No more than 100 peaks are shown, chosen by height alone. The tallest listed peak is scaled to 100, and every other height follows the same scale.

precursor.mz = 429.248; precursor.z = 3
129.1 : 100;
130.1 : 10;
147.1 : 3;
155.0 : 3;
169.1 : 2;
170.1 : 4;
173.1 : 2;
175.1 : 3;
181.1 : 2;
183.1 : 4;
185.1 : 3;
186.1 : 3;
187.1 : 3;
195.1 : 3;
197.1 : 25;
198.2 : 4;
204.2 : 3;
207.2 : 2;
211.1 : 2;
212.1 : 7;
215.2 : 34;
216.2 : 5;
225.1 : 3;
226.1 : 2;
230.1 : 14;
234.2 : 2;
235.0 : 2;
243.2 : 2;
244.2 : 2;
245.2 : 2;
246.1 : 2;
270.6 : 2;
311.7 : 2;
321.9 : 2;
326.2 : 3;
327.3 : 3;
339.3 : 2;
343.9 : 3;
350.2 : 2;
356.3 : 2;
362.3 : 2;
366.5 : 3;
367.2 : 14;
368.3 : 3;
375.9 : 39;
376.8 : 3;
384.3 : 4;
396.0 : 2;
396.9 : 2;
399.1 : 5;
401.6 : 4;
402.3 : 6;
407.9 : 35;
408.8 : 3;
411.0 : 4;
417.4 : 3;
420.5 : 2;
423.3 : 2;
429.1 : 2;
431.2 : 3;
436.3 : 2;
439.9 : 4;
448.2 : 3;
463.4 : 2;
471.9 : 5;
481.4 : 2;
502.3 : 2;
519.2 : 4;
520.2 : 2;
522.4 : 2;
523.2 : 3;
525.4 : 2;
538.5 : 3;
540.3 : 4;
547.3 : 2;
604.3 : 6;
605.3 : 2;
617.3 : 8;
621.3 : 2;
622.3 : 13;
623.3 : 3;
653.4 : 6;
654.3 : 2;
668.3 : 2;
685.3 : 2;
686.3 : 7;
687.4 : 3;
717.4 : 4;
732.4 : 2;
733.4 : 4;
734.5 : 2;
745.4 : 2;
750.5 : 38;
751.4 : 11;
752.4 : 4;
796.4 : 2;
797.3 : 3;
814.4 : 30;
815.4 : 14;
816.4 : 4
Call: EITKPLRPM[Oxidation]GK - 99%
Modified residues: oxidation on M9
Intensity explained: 37%
Backbone bonds with an ion: 7 of 10
From protein: Eukaryotic translation initiation factor 4 gamma 1 (Eif4g1, Q6NZJ6)
Residues: 1361-1371
Species: Mus musculus
Precursor neutral mass: 1284.722 Da
Fragment assignments: [(129.1, "y1-H2O"), (147.1, "y1"), (204.2, "y2"), (215.2, "a2"), (243.2, "b2"), (407.9, "y7++"), (448.2, "y4"), (604.3, "y5"), (605.3, "y5 iso1"), (717.4, "y6"), (814.4, "y7"), (815.4, "y7 iso1")]

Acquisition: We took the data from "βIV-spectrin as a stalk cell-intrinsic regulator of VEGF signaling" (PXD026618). Source species: Mus musculus. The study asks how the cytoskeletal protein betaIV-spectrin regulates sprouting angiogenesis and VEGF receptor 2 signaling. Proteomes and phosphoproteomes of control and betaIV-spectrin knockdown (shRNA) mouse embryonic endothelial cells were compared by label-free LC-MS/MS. Sample conditions: material: endothelial cells. The instrument used was Orbitrap Fusion Lumos. Fragment m/z values are accurate only to about 0.5.